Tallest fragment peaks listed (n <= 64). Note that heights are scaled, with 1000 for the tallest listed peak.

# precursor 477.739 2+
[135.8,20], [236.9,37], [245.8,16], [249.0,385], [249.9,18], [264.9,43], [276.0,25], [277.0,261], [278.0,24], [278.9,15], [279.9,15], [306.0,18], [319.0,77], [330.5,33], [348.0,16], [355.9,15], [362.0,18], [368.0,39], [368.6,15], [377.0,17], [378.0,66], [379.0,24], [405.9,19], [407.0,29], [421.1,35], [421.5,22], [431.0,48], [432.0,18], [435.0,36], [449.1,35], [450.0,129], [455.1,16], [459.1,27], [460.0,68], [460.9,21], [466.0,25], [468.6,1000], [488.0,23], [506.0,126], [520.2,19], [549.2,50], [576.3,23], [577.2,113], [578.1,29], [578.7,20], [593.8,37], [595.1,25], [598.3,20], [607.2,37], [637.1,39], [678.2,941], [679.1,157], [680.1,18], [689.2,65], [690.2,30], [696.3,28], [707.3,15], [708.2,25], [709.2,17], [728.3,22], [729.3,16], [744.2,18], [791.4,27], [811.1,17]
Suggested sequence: YLTAAEMR
Estimated confidence: 99%
Calculated mass: 953.4641 Da; Bonds covered: 5 of 7; Measured neutral mass: 953.463 Da
Marked peaks:
  249.0 a_2
  277.0 b_2
  378.0 b_3
  379.0 b_3 isotope
  421.1 a_4
  431.0 b_4-H2O
  432.0 b_4-H2O isotope
  435.0 y_3
  449.1 b_4
  468.6 parent-H2O++
  488.0 y_4-H2O
  506.0 y_4
  520.2 b_5
  577.2 y_5
  578.1 y_5 isotope
  678.2 y_6
  679.1 y_6 isotope
  791.4 y_7

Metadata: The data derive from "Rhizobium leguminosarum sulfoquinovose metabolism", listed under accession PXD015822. Sample source (organism): Rhizobium cf. leguminosarum. Conditions of this sample: material: whole cell lysate; treatment: sulfoquinovose. Protease used: trypsin. Instrument and fragmentation method: LTQ Orbitrap Elite, CID. MS2 resolution: low (0.5 m/z tolerance).